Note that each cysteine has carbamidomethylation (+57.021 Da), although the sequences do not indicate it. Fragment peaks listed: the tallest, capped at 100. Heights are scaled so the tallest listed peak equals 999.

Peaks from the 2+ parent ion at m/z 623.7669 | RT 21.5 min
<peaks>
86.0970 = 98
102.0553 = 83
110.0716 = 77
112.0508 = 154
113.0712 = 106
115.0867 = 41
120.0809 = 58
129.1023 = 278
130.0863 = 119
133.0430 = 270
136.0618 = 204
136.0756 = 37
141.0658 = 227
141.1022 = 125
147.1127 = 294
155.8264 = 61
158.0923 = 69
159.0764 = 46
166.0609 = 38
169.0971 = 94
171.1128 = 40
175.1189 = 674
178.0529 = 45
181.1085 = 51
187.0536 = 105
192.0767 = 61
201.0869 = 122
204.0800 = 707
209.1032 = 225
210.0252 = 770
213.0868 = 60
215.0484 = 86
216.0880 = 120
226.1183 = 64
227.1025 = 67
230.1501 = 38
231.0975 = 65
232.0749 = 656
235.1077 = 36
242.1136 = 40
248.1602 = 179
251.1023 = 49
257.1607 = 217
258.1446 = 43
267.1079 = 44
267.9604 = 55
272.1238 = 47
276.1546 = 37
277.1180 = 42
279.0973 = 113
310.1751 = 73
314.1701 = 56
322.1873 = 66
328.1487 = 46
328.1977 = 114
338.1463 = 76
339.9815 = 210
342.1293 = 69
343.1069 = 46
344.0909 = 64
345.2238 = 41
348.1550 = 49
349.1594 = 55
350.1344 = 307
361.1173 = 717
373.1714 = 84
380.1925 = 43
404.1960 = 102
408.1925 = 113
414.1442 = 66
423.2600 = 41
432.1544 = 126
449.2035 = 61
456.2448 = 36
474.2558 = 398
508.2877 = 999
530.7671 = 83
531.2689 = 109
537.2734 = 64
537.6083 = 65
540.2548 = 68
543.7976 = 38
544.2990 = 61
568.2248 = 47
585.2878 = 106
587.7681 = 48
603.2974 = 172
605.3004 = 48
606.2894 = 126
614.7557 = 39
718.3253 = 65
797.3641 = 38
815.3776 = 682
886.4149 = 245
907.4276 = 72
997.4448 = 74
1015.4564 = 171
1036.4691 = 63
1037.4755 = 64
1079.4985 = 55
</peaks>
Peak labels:
* 147.1127 = y1
* 248.1602 = y2
* 474.2558 = y4
* 603.2974 = y5
* 718.3253 = y6
* 815.3776 = y7
* 408.1925 = y7^2
* 886.4149 = y8
* 1015.4564 = y9
* 232.0749 = b2
* 361.1173 = b3
* 432.1544 = b4
* 129.1023 = y1-18
* 130.0863 = y1-17
* 230.1501 = y2-18
* 456.2448 = y4-18
* 585.2878 = y5-18
* 797.3641 = y7-18
* 997.4448 = y9-18
* 343.1069 = b3-18
* 414.1442 = b4-18
* 133.0430 = a1
* 204.0800 = a2
* 614.7557 = prec-18^2
* 272.1238 = AEA internal
* 328.1487 = PET internal
* 342.1293 = PDE internal
* 568.2248 = PDEPE internal
* 102.0553 = immonium E
Sequence: CAEAPDEPETK
Confidence in the match: 99%
PTMs: only the fixed ones
Mass error: +0.7 ppm
Cleavages seen: 8 of 10
Taxon: Porites lobata
Order taken from the database: C1-A2, P8-E9

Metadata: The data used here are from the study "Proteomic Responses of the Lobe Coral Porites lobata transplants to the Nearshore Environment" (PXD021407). Sample origin: Porites lobata. Experimental condition: material: coral fragment; extract: host S9 post-mitochondrial protein fraction, tryptic digest. enzyme=trypsin. The fragmentation method was HCD, and the measurements were made on Q Exactive.